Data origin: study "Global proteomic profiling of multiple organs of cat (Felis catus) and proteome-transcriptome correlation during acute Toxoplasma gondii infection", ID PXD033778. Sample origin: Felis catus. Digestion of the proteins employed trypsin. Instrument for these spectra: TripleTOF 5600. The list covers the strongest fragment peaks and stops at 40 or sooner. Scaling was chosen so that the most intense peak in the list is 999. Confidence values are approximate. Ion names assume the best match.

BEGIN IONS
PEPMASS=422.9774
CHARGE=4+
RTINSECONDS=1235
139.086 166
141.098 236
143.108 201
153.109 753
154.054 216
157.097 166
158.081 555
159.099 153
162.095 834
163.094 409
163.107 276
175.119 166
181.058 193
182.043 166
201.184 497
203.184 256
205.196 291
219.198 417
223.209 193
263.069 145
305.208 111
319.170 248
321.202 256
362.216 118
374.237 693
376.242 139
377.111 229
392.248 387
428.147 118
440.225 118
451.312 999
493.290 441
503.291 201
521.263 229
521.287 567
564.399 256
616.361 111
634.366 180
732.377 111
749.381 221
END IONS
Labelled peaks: [(451.31, "y1 +K(+304.21)"), (564.40, "y2 +I"), (392.25, "b1 +(+304.21)-S"), (521.29, "b2 +E"), (634.37, "b3 +I"), (749.38, "b4 +D"), (616.36, "b3-H2O"), (493.29, "a2"), (377.11, "int. DM(+15.99)N")]
Candidate sequences:
  (+304.21)-SEIDM(+15.99)NDIK(+304.21) (very high, 99%)
Bond coverage: 6 of 8
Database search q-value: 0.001
Protein: Annexin (ANXA1, A0ABI7YAP7)
Position in protein: 323-331
Precursor neutral mass: 1687.880 Da
Residues whose order the peaks leave open: M5-D7